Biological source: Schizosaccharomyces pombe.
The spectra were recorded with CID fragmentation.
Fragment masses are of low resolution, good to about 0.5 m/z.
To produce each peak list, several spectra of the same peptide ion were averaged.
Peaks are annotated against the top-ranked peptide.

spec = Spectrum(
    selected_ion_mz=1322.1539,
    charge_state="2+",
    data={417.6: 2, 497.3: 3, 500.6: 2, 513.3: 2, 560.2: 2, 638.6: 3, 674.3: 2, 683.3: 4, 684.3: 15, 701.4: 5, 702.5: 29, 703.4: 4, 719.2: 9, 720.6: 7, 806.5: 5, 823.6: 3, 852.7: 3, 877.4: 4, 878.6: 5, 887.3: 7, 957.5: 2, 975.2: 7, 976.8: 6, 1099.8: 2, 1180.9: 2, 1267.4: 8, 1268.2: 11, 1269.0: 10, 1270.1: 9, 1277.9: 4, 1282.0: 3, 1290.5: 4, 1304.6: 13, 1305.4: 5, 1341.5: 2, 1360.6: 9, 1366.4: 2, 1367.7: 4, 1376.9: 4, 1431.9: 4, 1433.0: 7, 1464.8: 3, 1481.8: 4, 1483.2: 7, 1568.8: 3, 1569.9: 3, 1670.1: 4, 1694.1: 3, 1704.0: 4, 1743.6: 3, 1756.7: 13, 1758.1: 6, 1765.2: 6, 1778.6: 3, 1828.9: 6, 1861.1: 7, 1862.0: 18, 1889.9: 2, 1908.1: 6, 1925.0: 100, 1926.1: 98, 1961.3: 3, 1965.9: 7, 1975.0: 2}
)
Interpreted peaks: 806.5 [y7]; 877.4 [y8]; 1267.4 [y12]; 684.3 [y13^2]; 1481.8 [y14]; 1568.8 [y15]; 1756.7 [y17]; 1925.0 [y19]; 719.2 [b7]; 887.3 [b9]; 1965.9 [b20]; 701.4 [b7-H2O]; 957.5 [b10-NH3]; 1569.9 [y15 iso1]; 1926.1 [y19 iso1]
Hits:
  ASNSM[Oxidation]IVPASTSDVSGM[Oxidation]VAQALSIFK, 90%
PTMs: oxidation on M5 and oxidation on M17; Formula: C112H187N29O40S2; Cleavages seen: 9 of 25; Taxon: Schizosaccharomyces pombe; Stretches of unproven order: A1-V7, P8-A9, S10-T11, S15-V18, A21-K26